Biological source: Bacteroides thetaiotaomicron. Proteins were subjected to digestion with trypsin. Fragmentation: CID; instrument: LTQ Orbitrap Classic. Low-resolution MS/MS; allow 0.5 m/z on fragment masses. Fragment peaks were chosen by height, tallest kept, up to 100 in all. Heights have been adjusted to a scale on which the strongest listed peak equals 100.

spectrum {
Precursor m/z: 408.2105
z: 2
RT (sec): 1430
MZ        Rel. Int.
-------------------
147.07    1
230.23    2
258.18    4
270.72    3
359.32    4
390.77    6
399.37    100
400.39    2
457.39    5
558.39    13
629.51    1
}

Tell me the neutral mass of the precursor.
The value is 814.406 Da, the product of (m/z − 1.00728) and 2.

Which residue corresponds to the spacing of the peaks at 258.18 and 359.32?
The residue matching the gap of 101.14 is threonine (T), residue mass 101.05.

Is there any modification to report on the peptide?
No, nothing to report.

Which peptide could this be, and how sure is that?
WATPNAR
ID confidence: probable

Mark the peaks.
[(457.39, "y4"), (558.39, "y5"), (258.18, "b2"), (359.32, "b3"), (270.72, "y5-H2O^2"), (230.23, "a2"), (399.37, "p-H2O^2")]

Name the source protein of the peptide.
DUF4177 domain-containing protein (GAN91_24110, A0A6A2JU51), residues 52 to 58.

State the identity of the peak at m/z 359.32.
That's b3 at m/z 359.32, in other words the first 3 residues (WAT), charge 1+.